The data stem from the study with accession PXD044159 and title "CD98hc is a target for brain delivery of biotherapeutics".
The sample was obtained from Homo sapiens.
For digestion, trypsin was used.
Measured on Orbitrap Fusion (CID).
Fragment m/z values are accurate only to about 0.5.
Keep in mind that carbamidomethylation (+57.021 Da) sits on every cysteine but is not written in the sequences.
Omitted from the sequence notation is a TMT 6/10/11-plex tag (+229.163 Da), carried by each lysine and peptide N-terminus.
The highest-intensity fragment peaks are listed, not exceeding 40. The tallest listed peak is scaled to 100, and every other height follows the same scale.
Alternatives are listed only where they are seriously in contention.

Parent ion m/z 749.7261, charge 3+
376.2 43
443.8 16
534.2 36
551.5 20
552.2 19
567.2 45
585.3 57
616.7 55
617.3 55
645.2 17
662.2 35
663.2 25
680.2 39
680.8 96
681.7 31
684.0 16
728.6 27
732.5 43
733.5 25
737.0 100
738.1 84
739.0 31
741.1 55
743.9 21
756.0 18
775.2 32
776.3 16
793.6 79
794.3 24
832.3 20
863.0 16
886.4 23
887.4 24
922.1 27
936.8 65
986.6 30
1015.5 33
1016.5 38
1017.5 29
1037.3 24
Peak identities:
m/z 534.2: y4
m/z 662.2: y5 +Q
m/z 775.2: y6 +L
m/z 886.4: b6
m/z 443.8: b6++
m/z 552.2: b8++ +DT
m/z 680.8: b10++ +QE
m/z 737.0: b11++ +L
m/z 793.6: b12++ +L
m/z 922.1: b14++ +QE
m/z 986.6: b15++ +E
m/z 1037.3: b16++ +T
m/z 645.2: b4 or y5-NH3
m/z 743.9: precursor-H2O+++
m/z 776.3: y6 isotope
Peptide call: LSSQLQDTQELLQEETR
Reliability: highly likely
Other candidates: -
Mods: only the fixed ones | Chemical formula: C91[13C]4H160N25[15N]O36 | Theoretical neutral mass: 2246.1593 Da | Error: -1.3 ppm | Matched intensity: 38% | Measured neutral mass: 2246.156 Da